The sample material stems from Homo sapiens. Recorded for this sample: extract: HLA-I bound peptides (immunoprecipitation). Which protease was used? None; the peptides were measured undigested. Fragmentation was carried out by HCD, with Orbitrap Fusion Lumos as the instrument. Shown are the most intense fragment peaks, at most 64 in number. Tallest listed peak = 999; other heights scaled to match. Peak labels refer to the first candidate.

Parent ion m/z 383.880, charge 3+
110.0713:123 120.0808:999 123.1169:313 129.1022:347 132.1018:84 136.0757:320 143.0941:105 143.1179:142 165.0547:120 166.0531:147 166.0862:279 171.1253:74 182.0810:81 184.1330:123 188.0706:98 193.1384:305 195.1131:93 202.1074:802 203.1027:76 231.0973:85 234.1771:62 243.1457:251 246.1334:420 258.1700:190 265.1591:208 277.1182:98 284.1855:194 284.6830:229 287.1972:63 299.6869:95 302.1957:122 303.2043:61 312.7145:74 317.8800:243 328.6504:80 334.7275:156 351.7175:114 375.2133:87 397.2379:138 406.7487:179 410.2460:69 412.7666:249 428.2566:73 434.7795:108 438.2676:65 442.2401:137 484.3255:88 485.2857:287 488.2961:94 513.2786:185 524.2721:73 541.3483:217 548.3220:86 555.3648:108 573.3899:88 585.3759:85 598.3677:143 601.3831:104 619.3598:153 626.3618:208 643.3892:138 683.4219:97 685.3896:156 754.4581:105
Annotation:
  166.0862 y1
  524.2721 y4
  442.2401 b4
  513.2786 b5
  626.3618 b6
  754.4581 b7
  428.2566 b8++
  277.1182 y2-H2O
  143.1179 a2
  485.2857 a5
  598.3677 a6
  120.0808 F immonium
Ranking:
#1 AVRDALKTEF [0.99]
PTMs: none | Formula: C51H84N14O16 | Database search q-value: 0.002 | Neutral mass: 1148.618 Da